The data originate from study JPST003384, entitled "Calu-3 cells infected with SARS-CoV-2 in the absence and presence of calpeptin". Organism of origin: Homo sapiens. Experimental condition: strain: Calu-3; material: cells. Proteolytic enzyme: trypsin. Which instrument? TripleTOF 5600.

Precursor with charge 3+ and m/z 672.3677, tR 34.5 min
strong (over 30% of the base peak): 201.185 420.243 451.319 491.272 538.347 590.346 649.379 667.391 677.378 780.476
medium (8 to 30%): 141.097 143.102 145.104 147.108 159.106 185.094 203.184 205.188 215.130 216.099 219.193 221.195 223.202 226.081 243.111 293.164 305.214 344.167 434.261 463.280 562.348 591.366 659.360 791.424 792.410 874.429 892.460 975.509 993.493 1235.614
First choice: [iTRAQ8plex]-DAVSNTTNQLESK[iTRAQ8plex] [0.99]
Modifications: an iTRAQ 8-plex tag on the N-terminus and an iTRAQ 8-plex tag on K13
Formula: C70[13C]14H143N23[15N]2O31
Calculated mass: 2014.0792 Da
Bonds covered: 10 of 12
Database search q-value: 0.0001
Protein: Kinectin (KTN1, Q86UP2)
Protein's organism: Homo sapiens
Order taken from the database: T7-Q9
Interpreted peaks: 451.319: y1 | 538.347: y2 | 667.391: y3 | 780.476: y4 | 420.243: b1 | 491.272: b2 | 590.346: b3 | 677.378: b4 | 791.424: b5 | 892.460: b6 | 1235.614: b9 | 649.379: y3-H2O | 659.360: b4-H2O | 975.509: b7-H2O | 463.280: a2 | 562.348: a3 | 216.099: internal NT | 305.214: tag ion